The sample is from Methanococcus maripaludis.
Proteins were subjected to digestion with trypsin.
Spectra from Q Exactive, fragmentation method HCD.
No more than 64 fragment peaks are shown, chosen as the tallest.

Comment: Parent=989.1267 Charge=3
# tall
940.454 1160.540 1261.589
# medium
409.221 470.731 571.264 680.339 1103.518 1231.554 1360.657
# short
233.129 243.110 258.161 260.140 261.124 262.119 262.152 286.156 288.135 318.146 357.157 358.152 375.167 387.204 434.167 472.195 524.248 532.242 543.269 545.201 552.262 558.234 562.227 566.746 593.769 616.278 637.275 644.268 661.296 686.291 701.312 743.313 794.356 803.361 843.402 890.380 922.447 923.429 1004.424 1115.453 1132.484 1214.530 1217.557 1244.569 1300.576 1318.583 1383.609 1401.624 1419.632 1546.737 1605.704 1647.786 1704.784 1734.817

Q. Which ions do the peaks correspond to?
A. 233.129: YP-CO internal | 243.110: NQ internal | 258.161: WV-CO internal | 260.140: TW-CO internal | 261.124: YP internal | 262.119: FN internal | 262.152: y2 | 286.156: WV internal | 288.135: TW internal | 318.146: GYP internal | 357.157: STW-H2O internal | 358.152: b3 | 375.167: STW internal | 387.204: TWV internal | 409.221: y3 | 434.167: N(deam)GFN internal | 470.731: y8²⁺ | 472.195: b4 | 524.248: y4 | 532.242: PYGVD internal | 543.269: a5 | 552.262: y9²⁺ | 558.234: b10-NH3²⁺ | 566.746: b10²⁺ | 571.264: b5 | 616.278: b11²⁺ | 680.339: y6 | 686.291: b6 | 701.312: b13-H2O²⁺ | 743.313: b7 | 794.356: b14-H2O²⁺ | 803.361: b14²⁺ | 843.402: y7 | 890.380: b8 | 922.447: y8-H2O | 923.429: y8-NH3 | 940.454: y8 | 1004.424: b9 | 1103.518: y9 | 1115.453: b10-NH3 | 1132.484: b10 | 1160.540: y10 | 1214.530: b11-NH3 | 1231.554: b11 | 1244.569: y11-NH3 | 1261.589: y11 | 1300.576: b12-H2O | 1318.583: b12 | 1360.657: y12 | 1401.624: b13-H2O | 1419.632: b13 | 1546.737: y13 | 1605.704: b14 | 1647.786: y14 | 1704.784: b15 | 1734.817: y15

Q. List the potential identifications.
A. GHYNVN(deam)GFNQVSTWVTGYPYGVDFSR
Match confidence: 99%